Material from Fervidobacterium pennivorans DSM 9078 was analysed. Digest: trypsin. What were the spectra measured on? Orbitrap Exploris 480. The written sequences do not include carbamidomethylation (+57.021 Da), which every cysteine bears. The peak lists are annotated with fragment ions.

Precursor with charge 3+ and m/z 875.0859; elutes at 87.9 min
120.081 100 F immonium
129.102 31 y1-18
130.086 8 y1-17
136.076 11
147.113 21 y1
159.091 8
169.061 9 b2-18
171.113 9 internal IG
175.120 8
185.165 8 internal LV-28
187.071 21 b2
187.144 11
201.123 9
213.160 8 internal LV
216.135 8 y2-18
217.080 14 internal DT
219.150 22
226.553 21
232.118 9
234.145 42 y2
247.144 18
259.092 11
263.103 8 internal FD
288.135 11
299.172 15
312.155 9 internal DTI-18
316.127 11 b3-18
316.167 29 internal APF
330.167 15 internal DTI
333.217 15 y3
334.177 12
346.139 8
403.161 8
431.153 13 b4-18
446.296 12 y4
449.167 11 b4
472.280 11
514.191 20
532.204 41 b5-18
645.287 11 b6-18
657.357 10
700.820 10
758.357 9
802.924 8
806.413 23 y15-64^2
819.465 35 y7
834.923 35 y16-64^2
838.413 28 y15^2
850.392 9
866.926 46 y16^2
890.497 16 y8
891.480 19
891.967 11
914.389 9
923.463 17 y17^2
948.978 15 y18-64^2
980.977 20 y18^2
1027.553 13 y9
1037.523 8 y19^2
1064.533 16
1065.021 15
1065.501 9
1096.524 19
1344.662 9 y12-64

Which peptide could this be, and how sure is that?
EGFDTIDIGPGLM(+15.99)SM(+15.99)HAPFELVSK 0.99

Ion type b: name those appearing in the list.
b2 and b4.